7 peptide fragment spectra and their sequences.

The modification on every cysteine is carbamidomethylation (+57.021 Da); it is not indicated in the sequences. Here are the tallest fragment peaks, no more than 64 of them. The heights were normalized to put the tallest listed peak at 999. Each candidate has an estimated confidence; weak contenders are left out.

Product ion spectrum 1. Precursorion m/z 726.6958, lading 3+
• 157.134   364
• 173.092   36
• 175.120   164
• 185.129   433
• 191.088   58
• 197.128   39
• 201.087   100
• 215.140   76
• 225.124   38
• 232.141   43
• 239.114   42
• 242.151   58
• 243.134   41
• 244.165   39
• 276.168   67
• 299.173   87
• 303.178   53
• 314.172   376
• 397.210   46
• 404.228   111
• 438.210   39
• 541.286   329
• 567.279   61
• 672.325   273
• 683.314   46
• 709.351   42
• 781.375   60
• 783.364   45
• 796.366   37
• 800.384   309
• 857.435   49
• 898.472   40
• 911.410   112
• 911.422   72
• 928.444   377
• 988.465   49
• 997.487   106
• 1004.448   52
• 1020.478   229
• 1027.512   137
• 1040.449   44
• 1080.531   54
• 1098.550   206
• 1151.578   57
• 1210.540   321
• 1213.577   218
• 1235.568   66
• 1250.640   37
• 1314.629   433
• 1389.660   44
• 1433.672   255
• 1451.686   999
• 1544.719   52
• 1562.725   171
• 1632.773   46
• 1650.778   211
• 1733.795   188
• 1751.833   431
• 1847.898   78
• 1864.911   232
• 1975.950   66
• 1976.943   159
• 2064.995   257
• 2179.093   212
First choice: LAELTAQHTDAVQQMHQTR
Probability: 0.99
Close rivals: none
Source protein: Large ATP-binding protein (SRIMR7_42550, A0ABY3ZFE2)
Position in protein: 307-325
Species: Streptomyces rimosus
Precursor neutral mass: 2177.066 Da
Assignments:
• 157.134   364 a2
• 173.092   36 internal TA
• 175.120   164 y1
• 185.129   433 b2
• 191.088   58 unassigned
• 197.128   39 internal LT-H2O
• 201.087   100 internal AE
• 215.140   76 internal LT
• 225.124   38 internal EL-H2O
• 232.141   43 unassigned
• 239.114   42 internal HT
• 242.151   58 unassigned
• 243.134   41 internal EL
• 244.165   39 unassigned
• 276.168   67 y2
• 299.173   87 internal AVQ
• 303.178   53 unassigned
• 314.172   376 b3
• 397.210   46 unassigned
• 404.228   111 y3
• 438.210   39 internal TAQH
• 541.286   329 y4
• 567.279   61 b11-H2O^2
• 672.325   273 y5
• 683.314   46 unassigned
• 709.351   42 unassigned
• 781.375   60 y13-H2O^2
• 783.364   45 y6-NH3
• 796.366   37 unassigned
• 800.384   309 y6
• 857.435   49 unassigned
• 898.472   40 unassigned
• 911.410   112 y7-NH3
• 911.422   72 unassigned
• 928.444   377 y7
• 988.465   49 unassigned
• 997.487   106 y17^2
• 1004.448   52 unassigned
• 1020.478   229 unassigned
• 1027.512   137 y8
• 1040.449   44 unassigned
• 1080.531   54 b10
• 1098.550   206 y9
• 1151.578   57 b11
• 1210.540   321 unassigned
• 1213.577   218 y10
• 1235.568   66 unassigned
• 1250.640   37 b12
• 1314.629   433 y11
• 1389.660   44 unassigned
• 1433.672   255 y12-H2O
• 1451.686   999 y12
• 1544.719   52 unassigned
• 1562.725   171 y13-NH3
• 1632.773   46 y14-H2O
• 1650.778   211 y14
• 1733.795   188 unassigned
• 1751.833   431 y15
• 1847.898   78 y16-NH3
• 1864.911   232 y16
• 1975.950   66 y17-H2O
• 1976.943   159 y17-NH3
• 2064.995   257 y18
• 2179.093   212 unassigned

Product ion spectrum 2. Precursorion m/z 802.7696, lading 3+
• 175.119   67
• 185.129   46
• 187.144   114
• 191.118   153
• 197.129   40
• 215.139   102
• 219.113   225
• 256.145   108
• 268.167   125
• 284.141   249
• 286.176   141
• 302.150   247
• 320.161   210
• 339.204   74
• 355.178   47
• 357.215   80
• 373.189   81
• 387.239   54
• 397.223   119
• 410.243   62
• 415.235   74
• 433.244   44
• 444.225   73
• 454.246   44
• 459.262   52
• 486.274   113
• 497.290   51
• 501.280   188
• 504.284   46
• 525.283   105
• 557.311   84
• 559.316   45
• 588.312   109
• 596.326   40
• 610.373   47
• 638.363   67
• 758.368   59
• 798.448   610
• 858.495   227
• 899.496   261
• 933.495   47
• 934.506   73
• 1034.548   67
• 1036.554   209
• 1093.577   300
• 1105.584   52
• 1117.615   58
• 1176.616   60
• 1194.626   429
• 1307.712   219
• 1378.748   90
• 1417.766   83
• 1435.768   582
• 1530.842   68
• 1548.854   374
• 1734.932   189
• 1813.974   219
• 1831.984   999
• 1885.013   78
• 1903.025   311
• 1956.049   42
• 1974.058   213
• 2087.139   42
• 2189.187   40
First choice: FATLAAPWLGALTGHTPLSPGATR
Probability: 0.99
Close rivals: none
Source protein: DUF2264 domain-containing protein (SRIMR7_22635, A0ABY3Z3V7)
Position in protein: 293-316
Species: Streptomyces rimosus
Precursor neutral mass: 2405.287 Da
Assignments:
• 175.119   67 y1
• 185.129   46 internal LA
• 187.144   114 internal TL-CO
• 191.118   153 a2
• 197.129   40 internal TL-H2O
• 215.139   102 internal TL
• 219.113   225 b2
• 256.145   108 internal PW-CO
• 268.167   125 internal ATL-H2O
• 284.141   249 internal PW
• 286.176   141 internal ATL
• 302.150   247 b3-H2O
• 320.161   210 b3
• 339.204   74 unassigned
• 355.178   47 internal APW
• 357.215   80 internal ATLA
• 373.189   81 unassigned
• 387.239   54 unassigned
• 397.223   119 internal PWL
• 410.243   62 unassigned
• 415.235   74 b4-H2O
• 433.244   44 b4
• 444.225   73 unassigned
• 454.246   44 internal PWLG
• 459.262   52 unassigned
• 486.274   113 b5-H2O
• 497.290   51 unassigned
• 501.280   188 y5
• 504.284   46 b5
• 525.283   105 internal PWLGA
• 557.311   84 b6-H2O
• 559.316   45 unassigned
• 588.312   109 y6
• 596.326   40 unassigned
• 610.373   47 unassigned
• 638.363   67 internal PWLGAL
• 758.368   59 unassigned
• 798.448   610 y8
• 858.495   227 unassigned
• 899.496   261 y9
• 933.495   47 unassigned
• 934.506   73 unassigned
• 1034.548   67 unassigned
• 1036.554   209 y10
• 1093.577   300 y11
• 1105.584   52 unassigned
• 1117.615   58 unassigned
• 1176.616   60 y12-H2O
• 1194.626   429 y12
• 1307.712   219 y13
• 1378.748   90 y14
• 1417.766   83 y15-H2O
• 1435.768   582 y15
• 1530.842   68 y16-H2O
• 1548.854   374 y16
• 1734.932   189 y17
• 1813.974   219 y18-H2O
• 1831.984   999 y18
• 1885.013   78 y19-H2O
• 1903.025   311 y19
• 1956.049   42 y20-H2O
• 1974.058   213 y20
• 2087.139   42 y21
• 2189.187   40 unassigned

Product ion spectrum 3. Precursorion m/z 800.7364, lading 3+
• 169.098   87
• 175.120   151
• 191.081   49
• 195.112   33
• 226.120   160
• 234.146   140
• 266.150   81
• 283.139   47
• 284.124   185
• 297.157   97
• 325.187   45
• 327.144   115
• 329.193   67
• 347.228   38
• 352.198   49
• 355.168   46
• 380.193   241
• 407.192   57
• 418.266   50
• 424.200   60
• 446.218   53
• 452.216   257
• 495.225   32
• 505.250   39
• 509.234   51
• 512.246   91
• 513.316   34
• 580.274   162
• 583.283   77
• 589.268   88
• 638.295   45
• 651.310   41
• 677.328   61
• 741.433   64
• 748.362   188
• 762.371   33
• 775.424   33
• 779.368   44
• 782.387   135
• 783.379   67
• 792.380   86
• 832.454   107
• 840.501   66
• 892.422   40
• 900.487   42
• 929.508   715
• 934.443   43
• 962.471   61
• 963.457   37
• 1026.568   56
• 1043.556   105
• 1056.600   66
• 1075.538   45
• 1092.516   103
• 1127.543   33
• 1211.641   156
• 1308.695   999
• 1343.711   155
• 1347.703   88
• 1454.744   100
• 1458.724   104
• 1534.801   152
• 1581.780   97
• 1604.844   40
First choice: ASWPAPADPQAPPANPGGSNVAISK
Probability: 0.90
Close rivals: none
Source protein: Uncharacterized protein (SRIMR7_26325, A0ABY3Z5W0)
Position in protein: 78-102
Species: Streptomyces rimosus
Precursor neutral mass: 2399.187 Da
Assignments:
• 169.098   87 unassigned
• 175.120   151 unassigned
• 191.081   49 unassigned
• 195.112   33 unassigned
• 226.120   160 unassigned
• 234.146   140 y2
• 266.150   81 internal PAP
• 283.139   47 internal PAN
• 284.124   185 internal PAD
• 297.157   97 internal PQA
• 325.187   45 unassigned
• 327.144   115 b3-H2O
• 329.193   67 unassigned
• 347.228   38 y3
• 352.198   49 unassigned
• 355.168   46 unassigned
• 380.193   241 internal PPAN
• 407.192   57 unassigned
• 418.266   50 y4
• 424.200   60 b4-H2O
• 446.218   53 unassigned
• 452.216   257 internal PAPAD
• 495.225   32 unassigned
• 505.250   39 unassigned
• 509.234   51 internal PADPQ
• 512.246   91 internal PGGSNV
• 513.316   34 unassigned
• 580.274   162 internal PADPQA
• 583.283   77 unassigned
• 589.268   88 unassigned
• 638.295   45 unassigned
• 651.310   41 unassigned
• 677.328   61 unassigned
• 741.433   64 unassigned
• 748.362   188 unassigned
• 762.371   33 unassigned
• 775.424   33 y8
• 779.368   44 unassigned
• 782.387   135 unassigned
• 783.379   67 unassigned
• 792.380   86 unassigned
• 832.454   107 y9
• 840.501   66 unassigned
• 892.422   40 unassigned
• 900.487   42 unassigned
• 929.508   715 y10
• 934.443   43 unassigned
• 962.471   61 unassigned
• 963.457   37 unassigned
• 1026.568   56 unassigned
• 1043.556   105 y11
• 1056.600   66 unassigned
• 1075.538   45 unassigned
• 1092.516   103 b11
• 1127.543   33 unassigned
• 1211.641   156 y13
• 1308.695   999 y14
• 1343.711   155 unassigned
• 1347.703   88 unassigned
• 1454.744   100 unassigned
• 1458.724   104 unassigned
• 1534.801   152 unassigned
• 1581.780   97 unassigned
• 1604.844   40 y17

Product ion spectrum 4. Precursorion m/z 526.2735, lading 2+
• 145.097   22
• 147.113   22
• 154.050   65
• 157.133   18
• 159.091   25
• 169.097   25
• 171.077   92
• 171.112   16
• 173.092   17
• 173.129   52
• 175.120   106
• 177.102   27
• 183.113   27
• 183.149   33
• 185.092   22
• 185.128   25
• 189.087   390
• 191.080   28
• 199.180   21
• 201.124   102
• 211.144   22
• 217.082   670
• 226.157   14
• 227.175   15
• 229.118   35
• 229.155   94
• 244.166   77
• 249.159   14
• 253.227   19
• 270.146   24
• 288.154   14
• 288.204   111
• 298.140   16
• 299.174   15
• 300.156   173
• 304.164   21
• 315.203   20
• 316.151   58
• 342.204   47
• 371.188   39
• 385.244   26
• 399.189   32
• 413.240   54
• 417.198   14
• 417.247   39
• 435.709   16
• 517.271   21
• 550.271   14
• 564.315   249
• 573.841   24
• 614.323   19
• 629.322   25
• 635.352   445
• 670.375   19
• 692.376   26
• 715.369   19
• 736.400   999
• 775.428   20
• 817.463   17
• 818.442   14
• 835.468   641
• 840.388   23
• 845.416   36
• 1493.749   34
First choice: SEVTAFELR
Probability: 0.99
Close rivals: none
Source protein: Glutamine synthetase 2 (glnA2, A0ABY3Z964)
Position in protein: 439-447
Species: Streptomyces rimosus
Precursor neutral mass: 1050.532 Da
Assignments:
• 145.097   22 internal TA-CO
• 147.113   22 unassigned
• 154.050   65 unassigned
• 157.133   18 unassigned
• 159.091   25 unassigned
• 169.097   25 unassigned
• 171.077   92 unassigned
• 171.112   16 unassigned
• 173.092   17 internal TA
• 173.129   52 internal VT-CO
• 175.120   106 y1
• 177.102   27 unassigned
• 183.113   27 internal VT-H2O
• 183.149   33 unassigned
• 185.092   22 unassigned
• 185.128   25 unassigned
• 189.087   390 a2
• 191.080   28 unassigned
• 199.180   21 unassigned
• 201.124   102 internal VT
• 211.144   22 unassigned
• 217.082   670 b2
• 226.157   14 unassigned
• 227.175   15 unassigned
• 229.118   35 internal EV
• 229.155   94 unassigned
• 244.166   77 unassigned
• 249.159   14 unassigned
• 253.227   19 unassigned
• 270.146   24 unassigned
• 288.154   14 a3
• 288.204   111 y2
• 298.140   16 b3-H2O
• 299.174   15 unassigned
• 300.156   173 unassigned
• 304.164   21 unassigned
• 315.203   20 unassigned
• 316.151   58 b3
• 342.204   47 unassigned
• 371.188   39 unassigned
• 385.244   26 unassigned
• 399.189   32 b4-H2O
• 413.240   54 unassigned
• 417.198   14 b4
• 417.247   39 y3
• 435.709   16 unassigned
• 517.271   21 parent-H2O^2
• 550.271   14 unassigned
• 564.315   249 y4
• 573.841   24 unassigned
• 614.323   19 unassigned
• 629.322   25 unassigned
• 635.352   445 y5
• 670.375   19 unassigned
• 692.376   26 unassigned
• 715.369   19 unassigned
• 736.400   999 y6
• 775.428   20 unassigned
• 817.463   17 y7-H2O
• 818.442   14 y7-NH3
• 835.468   641 y7
• 840.388   23 unassigned
• 845.416   36 unassigned
• 1493.749   34 unassigned

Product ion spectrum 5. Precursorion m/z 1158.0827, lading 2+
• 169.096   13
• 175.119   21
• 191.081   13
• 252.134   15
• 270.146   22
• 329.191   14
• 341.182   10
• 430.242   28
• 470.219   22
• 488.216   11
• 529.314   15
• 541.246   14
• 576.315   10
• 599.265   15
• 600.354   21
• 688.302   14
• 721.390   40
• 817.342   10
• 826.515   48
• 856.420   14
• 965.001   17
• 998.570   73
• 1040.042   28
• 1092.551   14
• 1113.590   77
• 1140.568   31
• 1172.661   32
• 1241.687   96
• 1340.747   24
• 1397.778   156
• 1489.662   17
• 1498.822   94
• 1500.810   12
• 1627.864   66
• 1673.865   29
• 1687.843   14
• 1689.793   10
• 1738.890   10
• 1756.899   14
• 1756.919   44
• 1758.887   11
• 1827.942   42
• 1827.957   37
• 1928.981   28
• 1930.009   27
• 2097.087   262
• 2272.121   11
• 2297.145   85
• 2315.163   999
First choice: MSPATAEETGVKDGDLLAVTGPR
Probability: 0.99
Close rivals: none
Source protein: NADH-quinone oxidoreductase (nqo5, A0ABY3Z3B9)
Position in protein: 774-796
Species: Streptomyces rimosus
Precursor neutral mass: 2314.151 Da
Assignments:
• 169.096   13 internal PA
• 175.119   21 y1
• 191.081   13 unassigned
• 252.134   15 internal PAT-H2O
• 270.146   22 internal PAT
• 329.191   14 y3
• 341.182   10 internal PATA
• 430.242   28 y4
• 470.219   22 unassigned
• 488.216   11 b5
• 529.314   15 y5
• 541.246   14 b6-H2O
• 576.315   10 unassigned
• 599.265   15 internal PATAEE
• 600.354   21 y6
• 688.302   14 b7
• 721.390   40 unassigned
• 817.342   10 b8
• 826.515   48 y8
• 856.420   14 unassigned
• 965.001   17 y19^2
• 998.570   73 y10
• 1040.042   28 y21-H2O^2
• 1092.551   14 y22^2
• 1113.590   77 y11
• 1140.568   31 unassigned
• 1172.661   32 unassigned
• 1241.687   96 y12
• 1340.747   24 y13
• 1397.778   156 y14
• 1489.662   17 b15
• 1498.822   94 y15
• 1500.810   12 unassigned
• 1627.864   66 y16
• 1673.865   29 unassigned
• 1687.843   14 unassigned
• 1689.793   10 unassigned
• 1738.890   10 y17-H2O
• 1756.899   14 y17
• 1756.919   44 unassigned
• 1758.887   11 unassigned
• 1827.942   42 y18
• 1827.957   37 unassigned
• 1928.981   28 y19
• 1930.009   27 unassigned
• 2097.087   262 y21
• 2272.121   11 unassigned
• 2297.145   85 unassigned
• 2315.163   999 parent

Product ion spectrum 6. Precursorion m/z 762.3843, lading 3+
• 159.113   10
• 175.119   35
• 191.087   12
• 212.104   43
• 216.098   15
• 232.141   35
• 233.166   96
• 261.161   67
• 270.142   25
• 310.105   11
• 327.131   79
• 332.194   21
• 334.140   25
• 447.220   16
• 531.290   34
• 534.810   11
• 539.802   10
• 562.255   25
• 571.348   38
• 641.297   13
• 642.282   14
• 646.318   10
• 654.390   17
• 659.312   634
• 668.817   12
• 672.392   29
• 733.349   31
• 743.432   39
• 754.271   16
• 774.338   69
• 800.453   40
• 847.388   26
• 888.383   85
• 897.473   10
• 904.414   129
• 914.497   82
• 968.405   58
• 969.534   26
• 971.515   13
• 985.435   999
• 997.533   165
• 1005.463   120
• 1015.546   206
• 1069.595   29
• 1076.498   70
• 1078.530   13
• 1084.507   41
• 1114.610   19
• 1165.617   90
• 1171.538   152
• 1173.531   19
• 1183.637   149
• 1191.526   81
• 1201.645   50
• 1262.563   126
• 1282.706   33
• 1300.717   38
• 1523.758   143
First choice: KLSELTAGNTVSVPNDPSNEGR
Probability: 0.99
Close rivals: none
Source protein: Lipoprotein (SRIMR7_33985, A0ABY3ZBL7)
Position in protein: 134-155
Species: Streptomyces rimosus
Precursor neutral mass: 2284.131 Da
Assignments:
• 159.113   10 unassigned
• 175.119   35 y1
• 191.087   12 unassigned
• 212.104   43 internal PN
• 216.098   15 internal NT
• 232.141   35 y2
• 233.166   96 unassigned
• 261.161   67 unassigned
• 270.142   25 unassigned
• 310.105   11 unassigned
• 327.131   79 internal PND
• 332.194   21 unassigned
• 334.140   25 unassigned
• 447.220   16 unassigned
• 531.290   34 unassigned
• 534.810   11 unassigned
• 539.802   10 unassigned
• 562.255   25 y5
• 571.348   38 b5
• 641.297   13 y6-H2O
• 642.282   14 y6-NH3
• 646.318   10 unassigned
• 654.390   17 b6-H2O
• 659.312   634 y6
• 668.817   12 unassigned
• 672.392   29 b6
• 733.349   31 unassigned
• 743.432   39 b7
• 754.271   16 unassigned
• 774.338   69 y7
• 800.453   40 b8
• 847.388   26 unassigned
• 888.383   85 y8
• 897.473   10 b9-NH3
• 904.414   129 unassigned
• 914.497   82 b9
• 968.405   58 y9-NH3
• 969.534   26 unassigned
• 971.515   13 unassigned
• 985.435   999 y9
• 997.533   165 b10-H2O
• 1005.463   120 unassigned
• 1015.546   206 b10
• 1069.595   29 unassigned
• 1076.498   70 unassigned
• 1078.530   13 unassigned
• 1084.507   41 y10
• 1114.610   19 b11
• 1165.617   90 unassigned
• 1171.538   152 y11
• 1173.531   19 unassigned
• 1183.637   149 b12-H2O
• 1191.526   81 unassigned
• 1201.645   50 b12
• 1262.563   126 unassigned
• 1282.706   33 b13-H2O
• 1300.717   38 b13
• 1523.758   143 unassigned

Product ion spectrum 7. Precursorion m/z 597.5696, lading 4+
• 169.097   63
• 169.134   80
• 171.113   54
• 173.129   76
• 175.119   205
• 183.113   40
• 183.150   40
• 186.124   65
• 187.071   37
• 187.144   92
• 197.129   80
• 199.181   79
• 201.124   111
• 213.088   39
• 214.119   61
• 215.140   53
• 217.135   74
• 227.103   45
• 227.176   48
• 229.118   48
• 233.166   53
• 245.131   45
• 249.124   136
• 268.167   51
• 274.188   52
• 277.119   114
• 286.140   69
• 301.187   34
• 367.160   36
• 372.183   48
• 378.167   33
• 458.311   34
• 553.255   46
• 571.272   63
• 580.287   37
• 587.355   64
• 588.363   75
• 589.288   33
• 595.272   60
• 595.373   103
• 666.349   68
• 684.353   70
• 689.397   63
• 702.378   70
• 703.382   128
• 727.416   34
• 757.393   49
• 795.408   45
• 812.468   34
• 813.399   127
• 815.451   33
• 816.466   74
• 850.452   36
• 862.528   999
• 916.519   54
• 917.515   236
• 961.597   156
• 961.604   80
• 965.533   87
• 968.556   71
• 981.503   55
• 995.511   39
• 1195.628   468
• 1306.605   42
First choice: VPESASIEVDGENVVPAVHAVLR
Probability: 0.90
Close rivals: none
Source protein: Glucose-6-phosphate isomerase (pgi, A0ABY3Z9F7)
Position in protein: 104-126
Species: Streptomyces rimosus
Precursor neutral mass: 2386.249 Da
Assignments:
• 169.097   63 unassigned
• 169.134   80 a2
• 171.113   54 unassigned
• 173.129   76 unassigned
• 175.119   205 y1
• 183.113   40 unassigned
• 183.150   40 unassigned
• 186.124   65 unassigned
• 187.071   37 unassigned
• 187.144   92 unassigned
• 197.129   80 b2
• 199.181   79 unassigned
• 201.124   111 unassigned
• 213.088   39 unassigned
• 214.119   61 unassigned
• 215.140   53 unassigned
• 217.135   74 unassigned
• 227.103   45 unassigned
• 227.176   48 unassigned
• 229.118   48 unassigned
• 233.166   53 unassigned
• 245.131   45 unassigned
• 249.124   136 unassigned
• 268.167   51 internal VPA
• 274.188   52 unassigned
• 277.119   114 unassigned
• 286.140   69 unassigned
• 301.187   34 unassigned
• 367.160   36 unassigned
• 372.183   48 unassigned
• 378.167   33 unassigned
• 458.311   34 y4
• 553.255   46 b6-H2O
• 571.272   63 b6
• 580.287   37 unassigned
• 587.355   64 unassigned
• 588.363   75 unassigned
• 589.288   33 unassigned
• 595.272   60 unassigned
• 595.373   103 y5
• 666.349   68 b7-H2O
• 684.353   70 b7
• 689.397   63 unassigned
• 702.378   70 unassigned
• 703.382   128 unassigned
• 727.416   34 unassigned
• 757.393   49 unassigned
• 795.408   45 unassigned
• 812.468   34 unassigned
• 813.399   127 b8
• 815.451   33 unassigned
• 816.466   74 unassigned
• 850.452   36 unassigned
• 862.528   999 y8
• 916.519   54 unassigned
• 917.515   236 unassigned
• 961.597   156 y9
• 961.604   80 unassigned
• 965.533   87 unassigned
• 968.556   71 unassigned
• 981.503   55 unassigned
• 995.511   39 unassigned
• 1195.628   468 unassigned
• 1306.605   42 unassigned

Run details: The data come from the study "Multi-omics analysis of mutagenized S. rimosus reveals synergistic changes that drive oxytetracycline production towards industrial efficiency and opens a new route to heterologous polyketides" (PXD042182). Taxon: Streptomyces rimosus subsp. rimosus. Peptides were generated by digestion with trypsin. Instrument used: Q Exactive HF. Fragment peaks have been charge-reduced to 1+ wherever their charge could be determined.